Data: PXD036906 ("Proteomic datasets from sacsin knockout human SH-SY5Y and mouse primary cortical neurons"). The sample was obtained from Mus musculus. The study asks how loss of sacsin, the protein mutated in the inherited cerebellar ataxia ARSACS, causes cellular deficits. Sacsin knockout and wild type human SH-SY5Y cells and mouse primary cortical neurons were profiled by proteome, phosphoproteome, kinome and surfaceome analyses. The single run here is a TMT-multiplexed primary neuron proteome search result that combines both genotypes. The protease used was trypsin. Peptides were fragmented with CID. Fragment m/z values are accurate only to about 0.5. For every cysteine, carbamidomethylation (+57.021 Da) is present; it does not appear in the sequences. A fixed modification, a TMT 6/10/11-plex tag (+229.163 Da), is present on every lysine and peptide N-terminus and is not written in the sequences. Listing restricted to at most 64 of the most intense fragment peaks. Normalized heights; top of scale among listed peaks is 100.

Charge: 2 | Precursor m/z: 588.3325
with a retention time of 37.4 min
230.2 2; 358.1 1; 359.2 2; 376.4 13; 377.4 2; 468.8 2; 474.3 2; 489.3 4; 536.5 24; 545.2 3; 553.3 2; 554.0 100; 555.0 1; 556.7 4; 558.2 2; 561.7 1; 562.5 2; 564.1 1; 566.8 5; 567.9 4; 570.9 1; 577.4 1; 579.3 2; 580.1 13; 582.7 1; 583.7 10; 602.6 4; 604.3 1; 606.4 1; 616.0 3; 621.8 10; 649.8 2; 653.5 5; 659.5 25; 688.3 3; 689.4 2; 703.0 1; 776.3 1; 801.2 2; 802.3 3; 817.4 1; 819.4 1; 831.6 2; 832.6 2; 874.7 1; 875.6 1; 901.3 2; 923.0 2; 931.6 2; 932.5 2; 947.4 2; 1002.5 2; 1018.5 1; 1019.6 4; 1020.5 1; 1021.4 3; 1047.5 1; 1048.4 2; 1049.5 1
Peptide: DNTAGIVTR [90%]
PTMs: only the fixed ones
Formula: C46[13C]4H87N14[15N]O17
Mass error: -0.4 ppm
Backbone bonds with an ion: 2 of 8
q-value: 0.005
From protein: Cadherin-9 (Cdh9, P70407)
Residues: 543-551
Taxon: Mus musculus
Order not fixed by the main ion series: D1-A4, I6-R9
Marked peaks:
m/z 545.2: y(5)
m/z 580.1: p-NH3 2+
m/z 688.3: b(5)